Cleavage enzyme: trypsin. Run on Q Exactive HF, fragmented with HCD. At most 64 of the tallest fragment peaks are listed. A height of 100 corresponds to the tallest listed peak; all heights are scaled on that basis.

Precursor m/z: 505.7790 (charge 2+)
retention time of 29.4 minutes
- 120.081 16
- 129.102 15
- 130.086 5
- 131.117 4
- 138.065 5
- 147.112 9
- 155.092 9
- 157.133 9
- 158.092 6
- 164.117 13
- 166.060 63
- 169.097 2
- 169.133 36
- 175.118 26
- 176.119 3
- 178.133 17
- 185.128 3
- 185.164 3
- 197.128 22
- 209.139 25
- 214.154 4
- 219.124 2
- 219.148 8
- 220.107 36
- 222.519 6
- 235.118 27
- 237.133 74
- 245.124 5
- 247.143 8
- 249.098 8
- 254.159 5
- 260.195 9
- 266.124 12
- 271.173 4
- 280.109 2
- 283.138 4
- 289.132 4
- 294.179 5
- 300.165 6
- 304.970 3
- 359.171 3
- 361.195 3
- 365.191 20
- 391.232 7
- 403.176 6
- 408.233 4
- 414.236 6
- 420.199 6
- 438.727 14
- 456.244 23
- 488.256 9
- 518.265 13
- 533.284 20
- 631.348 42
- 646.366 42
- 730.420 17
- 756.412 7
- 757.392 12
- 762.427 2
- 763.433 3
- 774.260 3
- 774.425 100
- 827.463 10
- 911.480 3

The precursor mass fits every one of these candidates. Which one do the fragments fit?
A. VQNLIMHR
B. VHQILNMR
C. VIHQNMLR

Select B (VHQILNMR). Matched b and y ions by option: 3 for A, 9 for B and 4 for C.

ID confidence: 0.99
Peaks accounted for:
175.118  y1
420.199  y3
533.284  y4
646.366  y5
774.425  y6
911.480  y7
456.244  y7++
237.133  b2
365.191  b3
158.092  y1-NH3
289.132  y2-NH3
403.176  y3-NH3
757.392  y6-NH3
219.124  b2-H2O
209.139  a2
266.124  int(HQ)
359.171  int(LNM)